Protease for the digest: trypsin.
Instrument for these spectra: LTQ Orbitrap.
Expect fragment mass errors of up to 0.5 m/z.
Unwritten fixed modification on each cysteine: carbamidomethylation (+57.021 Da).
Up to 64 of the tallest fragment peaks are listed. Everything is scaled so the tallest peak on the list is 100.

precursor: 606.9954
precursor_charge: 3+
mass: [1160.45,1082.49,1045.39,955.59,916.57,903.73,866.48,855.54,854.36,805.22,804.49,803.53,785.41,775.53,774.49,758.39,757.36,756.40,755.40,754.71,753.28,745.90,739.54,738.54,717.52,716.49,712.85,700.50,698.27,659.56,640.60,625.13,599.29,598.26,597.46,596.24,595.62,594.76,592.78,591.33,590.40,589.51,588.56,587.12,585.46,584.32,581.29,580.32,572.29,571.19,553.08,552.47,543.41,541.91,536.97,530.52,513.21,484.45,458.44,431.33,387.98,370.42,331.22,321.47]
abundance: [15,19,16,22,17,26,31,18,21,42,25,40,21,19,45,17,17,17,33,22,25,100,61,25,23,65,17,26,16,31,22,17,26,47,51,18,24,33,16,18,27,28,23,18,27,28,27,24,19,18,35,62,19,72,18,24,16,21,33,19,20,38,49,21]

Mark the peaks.
y3 +QKR (431.33), y4 +V (530.52), y6 +DE (774.49), y6²⁺ (387.98), y9²⁺ +SIE (552.47), b6 (716.49), b7 +S (803.53), b8 +I (916.57), y11²⁺ or y5 (659.56), b6 isotope (717.52), y6 isotope (775.53), b7 isotope (804.49)

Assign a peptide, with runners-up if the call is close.
VFRVVDSIEDEVQKR (99%)

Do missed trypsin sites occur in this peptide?
n = 2; after R3 and K14.